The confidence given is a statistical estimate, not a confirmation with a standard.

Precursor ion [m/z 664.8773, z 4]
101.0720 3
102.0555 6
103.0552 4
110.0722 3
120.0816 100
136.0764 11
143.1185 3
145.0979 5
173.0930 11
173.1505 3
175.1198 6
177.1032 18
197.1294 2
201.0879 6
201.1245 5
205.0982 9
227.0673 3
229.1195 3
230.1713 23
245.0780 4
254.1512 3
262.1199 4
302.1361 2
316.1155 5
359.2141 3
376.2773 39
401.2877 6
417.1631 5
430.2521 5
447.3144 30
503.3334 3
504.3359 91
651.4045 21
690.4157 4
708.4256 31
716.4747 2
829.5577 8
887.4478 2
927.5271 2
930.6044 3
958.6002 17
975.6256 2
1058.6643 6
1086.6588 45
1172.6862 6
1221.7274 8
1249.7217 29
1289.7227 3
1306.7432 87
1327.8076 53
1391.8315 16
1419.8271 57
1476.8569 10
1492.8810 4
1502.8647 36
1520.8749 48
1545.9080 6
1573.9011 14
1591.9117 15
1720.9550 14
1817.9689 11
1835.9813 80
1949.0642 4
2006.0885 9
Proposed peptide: [TMT6plex]-EK[TMT6plex]IEQYGLTAEDLGFGAK[TMT6plex] (confidence 99%)
Chemical formula: C112[13C]12H197N24[15N]3O36
Error: +2.7 ppm
Matched intensity: 89%
Backbone bonds with an ion: 17 of 17
Protein: H-NS histone family protein (H16_B0227, Q0K4P6)
Protein's organism: Cupriavidus necator
Measured neutral mass: 2655.480 Da
Peak identities:
101.0720	Q immonium
102.0555	E immonium
120.0816	F immonium
136.0764	Y immonium
145.0979	internal TA-CO
173.0930	internal TA
177.1032	internal GF-CO
201.0879	internal AE
201.1245	internal DL-CO
205.0982	internal GF
227.0673	internal ED-H2O
229.1195	internal DL
230.1713	cleaved tag
245.0780	internal ED
262.1199	internal GFG
302.1361	internal TAE
316.1155	internal AED
359.2141	b1
376.2773	y1
417.1631	internal TAED
447.3144	y2
504.3359	y3
651.4045	y4
708.4256	y5
716.4747	b2
829.5577	b3
930.6044	a4
958.6002	b4
1058.6643	a5
1086.6588	b5
1221.7274	a6
1249.7217	b6
1289.7227	b7-NH3
1306.7432	b7
1391.8315	a8
1419.8271	b8
1492.8810	a9
1502.8647	b9-H2O
1520.8749	b9
1573.9011	b10-H2O
1591.9117	b10
1720.9550	b11
1817.9689	b12-H2O
1835.9813	b12
1949.0642	b13
2006.0885	b14

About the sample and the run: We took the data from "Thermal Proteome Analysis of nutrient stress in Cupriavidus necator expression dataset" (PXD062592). Organism of origin: Cupriavidus necator H16. Enzyme: trypsin. Tandem mass spectra were obtained on Q Exactive. Note that fragments of known charge are reported as if singly charged.